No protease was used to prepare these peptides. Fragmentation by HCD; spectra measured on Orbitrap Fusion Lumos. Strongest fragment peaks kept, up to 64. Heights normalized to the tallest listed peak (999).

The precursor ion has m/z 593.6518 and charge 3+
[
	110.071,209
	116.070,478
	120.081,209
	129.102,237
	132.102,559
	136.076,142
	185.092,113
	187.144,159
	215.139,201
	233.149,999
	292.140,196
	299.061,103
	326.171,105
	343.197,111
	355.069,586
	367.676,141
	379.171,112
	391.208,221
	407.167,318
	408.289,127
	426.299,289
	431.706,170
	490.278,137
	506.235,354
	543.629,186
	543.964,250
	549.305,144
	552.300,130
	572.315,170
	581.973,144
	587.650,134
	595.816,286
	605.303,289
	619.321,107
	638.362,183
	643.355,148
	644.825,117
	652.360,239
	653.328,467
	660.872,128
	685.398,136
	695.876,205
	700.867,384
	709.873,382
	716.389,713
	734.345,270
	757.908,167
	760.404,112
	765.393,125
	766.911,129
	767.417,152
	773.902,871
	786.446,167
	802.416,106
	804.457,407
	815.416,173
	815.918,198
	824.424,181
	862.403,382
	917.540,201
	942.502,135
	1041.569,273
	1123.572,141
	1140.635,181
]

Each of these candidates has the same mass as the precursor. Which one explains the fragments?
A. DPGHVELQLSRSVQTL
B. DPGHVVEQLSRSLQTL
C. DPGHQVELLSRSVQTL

B, DPGHVVEQLSRSLQTL.

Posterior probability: 0.99
Labelled peaks: 110.071 is imm. H, 132.102 is y1, 185.092 is a2, 215.139 is y2-H2O, 233.149 is y2, 292.140 is PGH internal, 343.197 is y3-H2O, 367.676 is b7++, 379.171 is a4, 391.208 is PGHV internal, 407.167 is b4, 431.706 is b8++, 490.278 is PGHVV internal, 506.235 is b5, 587.650 is prec-H2O+++, 605.303 is b6, 619.321 is PGHVVE internal, 653.328 is b12++, 700.867 is b13-H2O++, 709.873 is b13++, 734.345 is b7, 765.393 is b14-NH3++, 773.902 is b14++, 786.446 is y7-H2O, 804.457 is y7, 815.416 is b15-H2O++, 815.918 is b15-NH3++, 824.424 is b15++, 862.403 is b8, 917.540 is y8